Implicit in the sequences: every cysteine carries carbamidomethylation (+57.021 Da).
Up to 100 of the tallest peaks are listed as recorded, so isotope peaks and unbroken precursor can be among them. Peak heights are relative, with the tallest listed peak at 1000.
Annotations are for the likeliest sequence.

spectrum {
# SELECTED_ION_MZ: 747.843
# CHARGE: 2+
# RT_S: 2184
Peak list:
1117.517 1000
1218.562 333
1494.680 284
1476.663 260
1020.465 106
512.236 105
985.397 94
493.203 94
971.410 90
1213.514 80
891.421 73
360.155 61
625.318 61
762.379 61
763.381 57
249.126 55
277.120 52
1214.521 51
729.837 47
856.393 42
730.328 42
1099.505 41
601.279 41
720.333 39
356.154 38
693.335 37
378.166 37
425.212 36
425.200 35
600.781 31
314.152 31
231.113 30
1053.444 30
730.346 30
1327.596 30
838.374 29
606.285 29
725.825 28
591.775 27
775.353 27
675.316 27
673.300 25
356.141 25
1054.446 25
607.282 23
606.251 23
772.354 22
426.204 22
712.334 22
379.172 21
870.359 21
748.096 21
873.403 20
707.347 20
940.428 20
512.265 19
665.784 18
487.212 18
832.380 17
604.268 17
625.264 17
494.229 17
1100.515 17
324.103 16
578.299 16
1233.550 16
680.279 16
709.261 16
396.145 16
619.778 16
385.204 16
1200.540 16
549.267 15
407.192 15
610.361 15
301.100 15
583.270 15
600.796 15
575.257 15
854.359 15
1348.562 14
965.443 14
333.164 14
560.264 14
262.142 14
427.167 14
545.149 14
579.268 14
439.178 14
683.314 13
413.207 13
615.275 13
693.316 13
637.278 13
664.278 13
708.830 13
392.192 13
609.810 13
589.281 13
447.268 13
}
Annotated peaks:
| m/z | ion |
|---|---|
| 262.142 | y2 |
| 425.200 | y3 |
| 512.236 | y4 |
| 625.318 | y5 |
| 762.379 | y6 |
| 891.421 | y7 |
| 1020.465 | y8 |
| 1117.517 | y9 |
| 1218.562 | y10 |
| 683.314 | y11^2+ |
| 277.120 | b2 |
| 378.166 | b3 |
| 604.268 | b5 |
| 870.359 | b7 |
| 1233.550 | b10 |
| 1348.562 | b11 |
| 407.192 | y3-18 |
| 494.229 | y4-18 |
| 873.403 | y7-18 |
| 1099.505 | y9-18 |
| 1200.540 | y10-18 |
| 600.781 | y10-18^2+ |
| 601.279 | y10-17^2+ |
| 360.155 | b3-18 |
| 965.443 | b8-18 |
| 665.784 | b11-18^2+ |
| 249.126 | a2 |
| 1494.680 | precursor |
| 493.203 | int. PEEH |
| 606.285 | int. PEEHL |
| 693.316 | int. PEEHLS |
| 426.204 | y3 13C |
| 763.381 | y6 13C |
| 1100.515 | y9-18 13C |
Candidate sequences:
1. EFTPEEHLSYDK (0.99)
Formula: C67H95N15O24 | Monoisotopic mass: 1493.6674 Da | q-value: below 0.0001 | From protein: Globin domain-containing protein (LOC116044345, A0A8D0D396) | Protein positions: 118-129 | Precursor neutral mass: 1493.671 Da | Order taken from the database: none

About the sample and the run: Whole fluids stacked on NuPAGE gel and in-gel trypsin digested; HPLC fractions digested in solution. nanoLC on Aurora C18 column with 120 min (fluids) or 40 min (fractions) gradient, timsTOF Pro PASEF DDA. Protease used: trypsin. Instrument = timsTOF Pro.